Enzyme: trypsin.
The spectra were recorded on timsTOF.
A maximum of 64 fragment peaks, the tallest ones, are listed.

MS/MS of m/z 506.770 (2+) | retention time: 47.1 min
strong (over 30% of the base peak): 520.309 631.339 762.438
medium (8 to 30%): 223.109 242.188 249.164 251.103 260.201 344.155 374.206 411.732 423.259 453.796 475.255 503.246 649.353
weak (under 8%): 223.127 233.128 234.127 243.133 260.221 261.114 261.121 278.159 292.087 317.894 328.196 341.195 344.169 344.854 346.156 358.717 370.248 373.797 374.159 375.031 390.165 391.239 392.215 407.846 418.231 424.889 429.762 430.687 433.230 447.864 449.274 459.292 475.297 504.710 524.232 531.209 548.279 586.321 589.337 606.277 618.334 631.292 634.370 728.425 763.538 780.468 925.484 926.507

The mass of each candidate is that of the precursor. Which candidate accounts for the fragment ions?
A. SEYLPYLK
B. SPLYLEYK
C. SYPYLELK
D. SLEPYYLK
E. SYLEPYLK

Candidate E, SYLEPYLK. The b and y ions that match come to 3 for A, 0 for B, 3 for C, 3 for D and 6 for E.

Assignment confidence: near certain, 99%
Labelled peaks: a2 (223.109); internal PY-CO (233.128); y2-H2O (242.188); internal LE (243.133); b2 (251.103); y2 (260.201); internal PY (261.121); internal PYL (374.206); internal EPY (390.165); y3 (423.259); internal YLEP (503.246); y4 (520.309); y5-H2O (631.339); y5 (649.353); y6 (762.438)